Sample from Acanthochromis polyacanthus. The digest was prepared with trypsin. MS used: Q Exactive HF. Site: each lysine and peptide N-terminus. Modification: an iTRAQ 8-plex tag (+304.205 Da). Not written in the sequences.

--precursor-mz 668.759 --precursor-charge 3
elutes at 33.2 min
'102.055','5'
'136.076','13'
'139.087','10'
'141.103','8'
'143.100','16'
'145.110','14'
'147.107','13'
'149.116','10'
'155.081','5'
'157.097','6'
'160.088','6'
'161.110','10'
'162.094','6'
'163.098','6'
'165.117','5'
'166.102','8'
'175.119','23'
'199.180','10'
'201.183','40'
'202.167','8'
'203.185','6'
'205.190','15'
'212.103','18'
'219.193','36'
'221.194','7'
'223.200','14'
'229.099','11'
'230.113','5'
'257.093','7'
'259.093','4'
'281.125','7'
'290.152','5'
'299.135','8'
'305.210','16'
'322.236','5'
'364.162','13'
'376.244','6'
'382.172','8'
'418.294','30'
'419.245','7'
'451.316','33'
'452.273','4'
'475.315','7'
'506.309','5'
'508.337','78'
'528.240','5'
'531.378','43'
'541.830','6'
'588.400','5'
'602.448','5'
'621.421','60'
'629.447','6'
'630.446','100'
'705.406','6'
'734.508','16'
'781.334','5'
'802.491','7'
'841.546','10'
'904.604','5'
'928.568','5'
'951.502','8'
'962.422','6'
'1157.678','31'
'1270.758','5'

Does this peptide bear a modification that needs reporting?
None to report.

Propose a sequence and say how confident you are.
1. LIVPNSTAGLIIGK (confident)

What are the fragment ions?
PN internal 212.103
TAG internal 230.113
PNS-H2O internal 281.125
PNS internal 299.135
whole tag 305.210
b1 418.294
y1 451.316
y2 508.337
PNSTAG internal 528.240
b2 531.378
a3 602.448
y3 621.421
b3 630.446
y4 734.508
b5 841.546
y6 904.604
b6 928.568
b9 1157.678
b10 1270.758